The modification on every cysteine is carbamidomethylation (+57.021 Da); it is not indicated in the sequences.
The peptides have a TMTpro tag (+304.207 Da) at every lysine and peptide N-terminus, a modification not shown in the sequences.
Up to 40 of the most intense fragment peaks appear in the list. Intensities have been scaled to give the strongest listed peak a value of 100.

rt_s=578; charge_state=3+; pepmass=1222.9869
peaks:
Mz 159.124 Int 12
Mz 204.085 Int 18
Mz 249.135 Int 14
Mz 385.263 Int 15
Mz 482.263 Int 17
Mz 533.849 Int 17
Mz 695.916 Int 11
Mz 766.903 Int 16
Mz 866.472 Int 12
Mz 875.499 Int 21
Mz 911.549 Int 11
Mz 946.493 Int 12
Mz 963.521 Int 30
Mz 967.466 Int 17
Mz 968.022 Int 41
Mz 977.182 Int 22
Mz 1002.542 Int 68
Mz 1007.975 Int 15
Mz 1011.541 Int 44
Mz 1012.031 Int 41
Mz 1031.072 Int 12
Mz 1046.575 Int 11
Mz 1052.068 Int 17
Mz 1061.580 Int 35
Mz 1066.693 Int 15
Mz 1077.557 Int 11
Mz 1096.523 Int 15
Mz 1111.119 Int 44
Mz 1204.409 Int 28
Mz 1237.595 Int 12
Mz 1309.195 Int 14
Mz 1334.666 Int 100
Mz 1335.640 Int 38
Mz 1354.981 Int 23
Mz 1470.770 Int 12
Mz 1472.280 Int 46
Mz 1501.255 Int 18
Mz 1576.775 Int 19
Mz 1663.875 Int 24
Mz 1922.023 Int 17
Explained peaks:
ion	m/z
y4-NH3++	249.14
y3	385.26
y9++	482.26
b4++	533.85
y8	866.47
y9-NH3	946.49
y9	963.52
b12++	968.02
b13-H2O++	1002.54
b13++	1011.54
b14-H2O++	1052.07
b4	1066.69
y10	1077.56
y11	1237.60
y12	1334.67
Putative peptide: ETVKPVEVEEGESVVLPCNPPPSAEPLR (90%)
Formula: C149[13C]14H266N36[15N]4O52S | Share of listed intensity explained: 44% | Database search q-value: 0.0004 | Protein: Neural cell adhesion molecule L1 (L1CAM, P32004) | Protein positions: 141-168 | Taxon: Homo sapiens

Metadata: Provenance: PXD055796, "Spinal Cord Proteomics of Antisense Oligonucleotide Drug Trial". The sample comes from Homo sapiens. Experimental condition: run type: fraction series; material: spinal cord tissue; extract: high-pH reversed-phase peptide fraction; fraction: 57. The peptides result from digestion with trypsin. Acquisition details: instrument Orbitrap Astral, fragmentation HCD.